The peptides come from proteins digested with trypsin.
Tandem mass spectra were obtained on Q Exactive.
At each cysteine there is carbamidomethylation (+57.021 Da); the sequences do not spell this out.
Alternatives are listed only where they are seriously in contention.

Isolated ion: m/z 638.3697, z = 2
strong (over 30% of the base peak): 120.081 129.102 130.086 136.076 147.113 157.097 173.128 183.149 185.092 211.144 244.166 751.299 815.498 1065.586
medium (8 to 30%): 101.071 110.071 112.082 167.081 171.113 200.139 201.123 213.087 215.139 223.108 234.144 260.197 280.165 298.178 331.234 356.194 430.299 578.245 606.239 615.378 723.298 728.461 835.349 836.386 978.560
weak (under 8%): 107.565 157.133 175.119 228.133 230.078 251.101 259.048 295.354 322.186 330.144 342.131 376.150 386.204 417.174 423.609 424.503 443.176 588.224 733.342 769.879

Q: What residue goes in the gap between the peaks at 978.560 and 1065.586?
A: They sit 87.026 apart, and that matches serine (S) (residue mass 87.032).

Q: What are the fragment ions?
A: 136.08 (immonium Y); 147.11 (y1+); 1065.59 (y10+); 129.10 (y1-H2O+); 815.50 (y8+); 183.15 (a2+); 130.09 (y1-NH3+); 211.14 (b2+); 978.56 (y9+); 331.23 (y3+); 260.20 (y2+); 728.46 (y7+); 615.38 (y6+); 298.18 (b3+); 356.19 (int NAVA); 430.30 (y4+); 280.17 (b3-H2O+); 386.20 (int SINA)

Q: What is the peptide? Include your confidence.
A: LPSYSINAVAIK
Estimated probability: 0.99

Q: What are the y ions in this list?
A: y1, y2, y3, y4, y6, y7, y8, y9 and y10.

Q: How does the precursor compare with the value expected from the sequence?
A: By calculation the m/z is 638.3690, which means an error of +1.1 ppm.

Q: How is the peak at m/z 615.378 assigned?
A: m/z 615.378 is assigned as y6+, that is, the last 6 residues (NAVAIK), charge 1+.